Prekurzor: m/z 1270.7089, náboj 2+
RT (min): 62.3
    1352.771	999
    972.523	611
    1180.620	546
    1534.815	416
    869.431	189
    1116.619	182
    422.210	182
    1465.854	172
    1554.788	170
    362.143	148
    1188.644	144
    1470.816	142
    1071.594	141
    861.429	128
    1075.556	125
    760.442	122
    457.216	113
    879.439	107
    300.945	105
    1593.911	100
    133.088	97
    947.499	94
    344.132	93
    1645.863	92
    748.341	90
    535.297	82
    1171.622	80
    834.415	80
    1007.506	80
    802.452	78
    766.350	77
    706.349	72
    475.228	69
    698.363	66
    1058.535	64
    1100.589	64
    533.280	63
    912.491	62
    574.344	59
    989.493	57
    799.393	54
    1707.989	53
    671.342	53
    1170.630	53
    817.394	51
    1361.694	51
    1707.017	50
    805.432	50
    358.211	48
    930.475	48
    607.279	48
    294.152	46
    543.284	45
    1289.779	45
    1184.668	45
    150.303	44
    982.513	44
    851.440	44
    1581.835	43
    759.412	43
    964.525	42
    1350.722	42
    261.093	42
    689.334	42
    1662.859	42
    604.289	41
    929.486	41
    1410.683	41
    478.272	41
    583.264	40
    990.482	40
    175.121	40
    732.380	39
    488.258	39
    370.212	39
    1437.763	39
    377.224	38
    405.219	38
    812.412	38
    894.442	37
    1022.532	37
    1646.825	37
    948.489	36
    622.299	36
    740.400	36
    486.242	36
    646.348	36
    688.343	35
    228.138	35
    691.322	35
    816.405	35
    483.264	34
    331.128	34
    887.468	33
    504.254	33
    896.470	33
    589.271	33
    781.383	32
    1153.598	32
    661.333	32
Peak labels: {"175.121": "y1", "574.344": "y5", "760.442": "y7", "972.523": "y9", "1071.594": "y10", "1352.771": "y13", "1465.854": "y14", "1593.911": "y15", "1707.017": "y16", "607.279": "b5", "706.349": "b6", "834.415": "b7", "947.499": "b8", "1075.556": "b9", "1188.644": "b10", "475.228": "b4-NH3", "589.271": "b5-H2O", "688.343": "b6-H2O", "816.405": "b7-H2O", "929.486": "b8-H2O", "930.475": "b8-NH3", "1058.535": "b9-NH3", "1170.630": "b10-H2O", "1171.622": "b10-NH3", "331.128": "TND internal", "370.212": "QLQ internal"}
Ranked matches:
1. YLTNDVQLQIPALVPDSVSAQLR (99%)
PTMs: none
Cleavages seen: 11 of 22
Organism: Carnobacterium maltaromaticum
Order taken from the database: Y1-D5, P11-L13, P15-D16, S17-V18, S19-L22
Likely also present: METIFSGIQPSGIPTIGNYIGAM[Oxidation]K, 2+, precursor 1271.15. Ions: b2 261.093, y2 294.152, b3 362.143, y4 422.210, y5 535.297, b5 622.299, y6 698.363, b7 766.350, y7 812.412, y8 869.431, b8 879.439, y9 982.513, b9 1007.506, y11 1180.620, y13 1350.722, b13 1361.694, y14 1437.763, y15 1534.815

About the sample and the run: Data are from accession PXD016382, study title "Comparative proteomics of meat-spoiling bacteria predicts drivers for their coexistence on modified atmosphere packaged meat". Cleaved with trypsin. Mass spectrometer: Q Exactive HF-X. Fragmentation method: HCD.